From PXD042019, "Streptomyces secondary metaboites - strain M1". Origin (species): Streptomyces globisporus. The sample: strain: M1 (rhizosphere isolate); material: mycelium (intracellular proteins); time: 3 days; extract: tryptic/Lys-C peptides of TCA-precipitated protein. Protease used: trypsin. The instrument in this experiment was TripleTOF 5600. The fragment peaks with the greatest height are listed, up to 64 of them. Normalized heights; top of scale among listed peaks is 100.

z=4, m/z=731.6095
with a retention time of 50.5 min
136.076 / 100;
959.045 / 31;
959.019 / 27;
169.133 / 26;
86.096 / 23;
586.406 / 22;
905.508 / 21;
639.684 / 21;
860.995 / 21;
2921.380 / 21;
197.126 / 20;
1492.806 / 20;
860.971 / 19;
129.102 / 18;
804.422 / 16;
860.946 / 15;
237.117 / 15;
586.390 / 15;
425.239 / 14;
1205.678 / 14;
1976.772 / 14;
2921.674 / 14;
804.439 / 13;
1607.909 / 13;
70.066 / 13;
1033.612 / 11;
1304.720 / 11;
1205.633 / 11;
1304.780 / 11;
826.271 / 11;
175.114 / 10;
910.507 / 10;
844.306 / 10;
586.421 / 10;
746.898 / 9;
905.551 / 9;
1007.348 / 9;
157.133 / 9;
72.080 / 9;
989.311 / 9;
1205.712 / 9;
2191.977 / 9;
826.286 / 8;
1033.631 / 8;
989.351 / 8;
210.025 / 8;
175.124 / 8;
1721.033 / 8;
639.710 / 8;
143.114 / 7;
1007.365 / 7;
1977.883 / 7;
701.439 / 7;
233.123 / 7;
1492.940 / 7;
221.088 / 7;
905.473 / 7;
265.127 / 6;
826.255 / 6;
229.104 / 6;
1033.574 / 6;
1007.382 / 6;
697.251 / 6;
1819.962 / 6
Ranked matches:
#1 YGDDEYTYPVIDSTVGDKGFDIGKLR (99%)
Mods: none | Formula: C131H195N31O45 | Theoretical neutral mass: 2922.3923 Da | Explained intensity: 53% | Bond coverage: 13 of 25 | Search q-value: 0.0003 | Residues whose order the peaks leave open: Y1-G2, D3-T7, S13-T14, G16-D17, G19-F20, I22-R26
Peaks accounted for: y5 = 586.41; y6 = 701.44; y8 = 905.51; y9 = 1033.61; y11 = 1205.68; y12 = 1304.72; y14 = 1492.81; y14++ = 746.90; y15++ = 804.42; y16++ = 860.97; y17 = 1819.96; y17++ = 910.51; y18++ = 959.02; y18+++ = 639.68; b2 = 221.09; b7 = 844.31; b8 = 1007.37; b7-H2O = 826.29; b8-H2O = 989.35; int(PV-CO) = 169.13; int(PV) = 197.13; int(PVID) = 425.24; Imm-P = 70.07; Imm-V = 72.08; Imm-L/I = 86.10; Imm-Y = 136.08